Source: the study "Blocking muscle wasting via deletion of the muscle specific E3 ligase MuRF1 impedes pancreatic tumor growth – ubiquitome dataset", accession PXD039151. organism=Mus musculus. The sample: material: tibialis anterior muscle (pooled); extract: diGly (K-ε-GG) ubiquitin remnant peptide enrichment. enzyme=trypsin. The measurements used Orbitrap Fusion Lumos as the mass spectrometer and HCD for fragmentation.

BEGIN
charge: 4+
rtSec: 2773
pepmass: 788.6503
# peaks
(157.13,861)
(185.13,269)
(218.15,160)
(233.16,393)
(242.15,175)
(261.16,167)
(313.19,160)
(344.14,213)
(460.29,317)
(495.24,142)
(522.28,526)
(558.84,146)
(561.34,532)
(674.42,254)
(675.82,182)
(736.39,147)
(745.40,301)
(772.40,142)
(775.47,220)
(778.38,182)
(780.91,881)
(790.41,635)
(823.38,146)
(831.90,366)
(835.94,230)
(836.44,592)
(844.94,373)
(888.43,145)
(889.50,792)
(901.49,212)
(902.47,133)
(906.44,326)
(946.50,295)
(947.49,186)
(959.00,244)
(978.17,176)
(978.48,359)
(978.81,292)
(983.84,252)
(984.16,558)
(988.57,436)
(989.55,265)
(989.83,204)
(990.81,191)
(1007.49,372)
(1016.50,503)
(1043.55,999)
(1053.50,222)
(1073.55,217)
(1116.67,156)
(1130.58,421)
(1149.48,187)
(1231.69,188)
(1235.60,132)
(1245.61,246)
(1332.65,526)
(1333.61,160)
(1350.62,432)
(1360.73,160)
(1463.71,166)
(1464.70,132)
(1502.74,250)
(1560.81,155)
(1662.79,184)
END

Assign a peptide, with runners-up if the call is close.
ALQEAHQQTLDDLQAEEDKVNTLTK[GG]AK
Estimated confidence: very strong

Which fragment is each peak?
780.91  y13++
157.13  a2
889.50  y7
836.44  y14-NH3++
561.34  y4
1016.50  y17++
988.57  y8
1350.62  b12
844.94  y14++
1007.49  b9
831.90  b15++
906.44  b8
460.29  y3
745.40  y12++
978.81  b25+++
185.13  b2
674.42  y5
959.00  y16++
835.94  y14-H2O++
775.47  y6
344.14  LDD internal
901.49  y15++
989.83  y25+++
1231.69  y10
1662.79  b15
675.82  b12++
778.38  b7
242.15  LQ internal
1463.71  b13
218.15  y2
1360.73  y11
1333.61  b12-NH3
313.19  b3
1116.67  y9
1560.81  y13
736.39  y12-H2O++
558.84  y9++
888.43  b8-H2O
495.24  b9-H2O++
772.40  y13-NH3++
1235.60  b11